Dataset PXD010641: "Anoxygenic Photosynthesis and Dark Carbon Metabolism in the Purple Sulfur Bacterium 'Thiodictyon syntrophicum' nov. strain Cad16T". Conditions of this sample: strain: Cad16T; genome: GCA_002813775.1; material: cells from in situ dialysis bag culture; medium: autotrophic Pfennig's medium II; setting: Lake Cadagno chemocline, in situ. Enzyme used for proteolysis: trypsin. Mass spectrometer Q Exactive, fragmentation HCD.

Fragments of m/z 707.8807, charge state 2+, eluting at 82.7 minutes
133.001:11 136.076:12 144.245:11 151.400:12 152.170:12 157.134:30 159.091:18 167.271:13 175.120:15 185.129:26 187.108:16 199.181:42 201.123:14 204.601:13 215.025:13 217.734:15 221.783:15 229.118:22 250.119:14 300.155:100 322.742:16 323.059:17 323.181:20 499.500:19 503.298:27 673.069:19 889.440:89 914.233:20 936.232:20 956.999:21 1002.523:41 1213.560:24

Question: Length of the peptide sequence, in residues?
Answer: It has 13 residues.

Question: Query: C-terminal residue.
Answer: R (arginine).

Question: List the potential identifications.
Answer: AIDLIDEAASQLR
Confidence in the match: confident, 99%

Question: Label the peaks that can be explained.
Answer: 300.155: b_3; 889.440: y_8; 1002.523: y_9; 157.134: a_2; 503.298: y_4; 185.129: b_2; 229.118: int. ID; 175.120: y_1; 201.123: int. ID-28

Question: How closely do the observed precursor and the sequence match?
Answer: The error is +0.3 ppm relative to the theoretical m/z of 707.8805.